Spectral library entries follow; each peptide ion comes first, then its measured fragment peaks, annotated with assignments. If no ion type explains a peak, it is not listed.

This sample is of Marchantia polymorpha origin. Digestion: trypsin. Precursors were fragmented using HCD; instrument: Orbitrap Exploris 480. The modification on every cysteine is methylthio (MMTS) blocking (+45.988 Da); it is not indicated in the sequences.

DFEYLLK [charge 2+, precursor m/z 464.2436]
• mz 120.0806 intens 52 F immonium
• mz 129.1020 intens 16 y1-H2O
• mz 130.0860 intens 10 y1-NH3
• mz 136.0755 intens 7 Y immonium
• mz 147.1124 intens 23 y1
• mz 199.1814 intens 3 internal-LL-CO
• mz 227.1756 intens 3 internal-LL
• mz 235.1073 intens 100 a2
• mz 242.1859 intens 4 y2-H2O
• mz 245.0924 intens 7 b2-H2O
• mz 249.1600 intens 8 internal-YL-CO
• mz 260.1961 intens 27 y2
• mz 263.1017 intens 8 b2
• mz 265.1184 intens 7 internal-EY-CO
• mz 275.1020 intens 3 internal-EY-H2O
• mz 277.1545 intens 9 internal-YL
• mz 293.1123 intens 19 internal-EY
• mz 373.2813 intens 10 y3
• mz 388.1859 intens 4 internal-EYL-H2O
• mz 392.1445 intens 4 b3
• mz 406.1966 intens 12 internal-EYL
• mz 536.3427 intens 17 y4
• mz 555.2065 intens 4 b4
• mz 647.3740 intens 10 y5-H2O
• mz 665.3854 intens 27 y5
Est. probability: 98%